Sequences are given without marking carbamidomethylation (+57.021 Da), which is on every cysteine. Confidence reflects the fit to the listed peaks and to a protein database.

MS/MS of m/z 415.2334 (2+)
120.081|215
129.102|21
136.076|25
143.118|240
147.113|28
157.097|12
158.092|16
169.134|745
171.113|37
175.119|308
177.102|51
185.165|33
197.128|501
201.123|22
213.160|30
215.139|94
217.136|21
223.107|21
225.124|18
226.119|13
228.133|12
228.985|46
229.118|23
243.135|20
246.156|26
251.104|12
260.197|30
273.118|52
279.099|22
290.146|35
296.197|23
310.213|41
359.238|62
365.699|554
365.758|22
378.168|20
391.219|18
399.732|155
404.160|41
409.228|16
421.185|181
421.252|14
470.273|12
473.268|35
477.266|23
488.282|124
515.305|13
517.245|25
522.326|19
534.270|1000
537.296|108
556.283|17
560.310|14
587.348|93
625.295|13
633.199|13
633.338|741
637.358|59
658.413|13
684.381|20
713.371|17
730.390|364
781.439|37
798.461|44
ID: VPVLMDR (confidence 0.99)
Mods: none; Calculated mass: 828.4528 Da; Precursor mass error: -0.6 ppm; Share of listed intensity explained: 71%; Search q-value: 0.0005
Peak assignments:
534.270	y4
169.134	a2
633.338	y5
365.699	y6++
197.128	b2
730.390	y6
175.119	y1
421.185	y3
273.118	y2-NH3
404.160	y3-NH3
310.213	internal PVL
290.146	y2
185.165	internal VL-CO
213.160	internal VL
517.245	y4-NH3
296.197	b3
556.283	internal PVLMD
713.371	y6-NH3
158.092	y1-NH3

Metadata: Sample details: organism: Metallosphaera javensis; material: whole cells; treatment: none (host monoculture). Proteolysis: trypsin. Fragmentation: HCD; instrument: Orbitrap Exploris 480.